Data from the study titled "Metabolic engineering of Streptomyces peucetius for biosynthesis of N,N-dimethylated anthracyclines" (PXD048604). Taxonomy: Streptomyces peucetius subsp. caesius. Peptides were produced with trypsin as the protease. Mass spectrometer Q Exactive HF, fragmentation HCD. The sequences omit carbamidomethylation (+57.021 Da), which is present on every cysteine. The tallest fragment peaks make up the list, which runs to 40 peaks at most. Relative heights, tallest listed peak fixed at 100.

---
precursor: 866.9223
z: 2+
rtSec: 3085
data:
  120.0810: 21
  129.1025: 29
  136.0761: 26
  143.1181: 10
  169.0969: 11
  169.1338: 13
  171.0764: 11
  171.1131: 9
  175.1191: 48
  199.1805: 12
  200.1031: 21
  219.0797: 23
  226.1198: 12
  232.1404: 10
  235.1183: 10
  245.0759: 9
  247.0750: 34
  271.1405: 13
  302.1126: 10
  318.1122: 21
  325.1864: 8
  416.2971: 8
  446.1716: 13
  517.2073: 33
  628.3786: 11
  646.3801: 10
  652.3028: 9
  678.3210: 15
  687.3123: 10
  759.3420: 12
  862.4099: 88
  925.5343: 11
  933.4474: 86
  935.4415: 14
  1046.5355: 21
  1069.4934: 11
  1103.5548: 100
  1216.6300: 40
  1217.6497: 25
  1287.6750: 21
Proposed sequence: DMAQALGIAPSTCLER 0.99
Theoretical neutral mass: 1731.8284 Da
Error: +1.0 ppm
Intensity explained: 69%
Cleavages seen: 10 of 15
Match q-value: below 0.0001
Order not fixed by the main ion series: D1-M2, P10-S11, T12-E15
Annotated peaks: [(143.1181, "LG-CO internal"), (169.0969, "AP internal"), (171.1131, "LG internal"), (175.1191, "y1"), (200.1031, "AQ internal"), (219.0797, "a2"), (247.0750, "b2"), (271.1405, "AQA internal"), (318.1122, "b3"), (446.1716, "b4"), (517.2073, "b5"), (678.3210, "y5"), (687.3123, "b7"), (862.4099, "y7"), (933.4474, "y8"), (1046.5355, "y9"), (1103.5548, "y10"), (1216.6300, "y11"), (1287.6750, "y12")]